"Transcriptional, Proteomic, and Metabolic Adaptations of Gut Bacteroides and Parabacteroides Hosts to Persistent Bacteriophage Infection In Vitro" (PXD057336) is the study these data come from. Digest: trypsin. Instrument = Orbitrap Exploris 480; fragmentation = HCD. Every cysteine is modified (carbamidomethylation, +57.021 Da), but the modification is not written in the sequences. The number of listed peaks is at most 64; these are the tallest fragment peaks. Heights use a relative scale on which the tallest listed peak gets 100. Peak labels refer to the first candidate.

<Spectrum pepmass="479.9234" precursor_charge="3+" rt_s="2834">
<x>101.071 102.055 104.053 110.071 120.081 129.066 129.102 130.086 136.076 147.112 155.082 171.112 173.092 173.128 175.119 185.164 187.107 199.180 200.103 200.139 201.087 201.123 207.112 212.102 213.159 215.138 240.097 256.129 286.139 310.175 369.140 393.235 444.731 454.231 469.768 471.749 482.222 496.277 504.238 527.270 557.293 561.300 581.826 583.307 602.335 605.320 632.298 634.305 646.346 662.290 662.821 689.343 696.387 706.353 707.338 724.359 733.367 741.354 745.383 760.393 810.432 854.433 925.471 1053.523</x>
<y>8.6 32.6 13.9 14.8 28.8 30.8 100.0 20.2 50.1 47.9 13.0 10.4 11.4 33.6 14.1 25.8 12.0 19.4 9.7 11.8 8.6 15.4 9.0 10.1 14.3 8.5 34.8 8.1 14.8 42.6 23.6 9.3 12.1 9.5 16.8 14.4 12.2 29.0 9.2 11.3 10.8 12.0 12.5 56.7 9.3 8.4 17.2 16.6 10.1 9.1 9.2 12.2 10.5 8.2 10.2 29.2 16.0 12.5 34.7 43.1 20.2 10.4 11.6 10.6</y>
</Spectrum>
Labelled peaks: 101.071: Imm-Q, 102.055: a1+, 129.102: y1-H2O+, 130.086: y1-NH3+, 136.076: Imm-Y, 147.112: y1+, 240.097: b2-H2O+, 310.175: y2+, 369.140: b3-H2O+, 469.768: y8++, 471.749: b8++, 482.222: b4-H2O+, 496.277: y4+, 581.826: y10-H2O++, 583.307: y5+, 646.346: y11-NH3++, 696.387: y6+, 724.359: b6-H2O+, 810.432: y7+
Best candidate: EQEIKNISSVYK
Posterior probability: 99%
Chemical formula: C63H104N16O22
Monoisotopic mass: 1436.7511 Da
Observed mass: 1436.748 Da
Residues the ladder does not order: E1-I4, S9-V10
Apparently also in the isolation window: LGDVGAAIQEHAEK, charge 3, m/z 479.92; its peaks: 171.112: b2+, 286.139: b3+, 741.354: y6+, 854.433: y7+, 925.471: y8+, 1053.523: y10+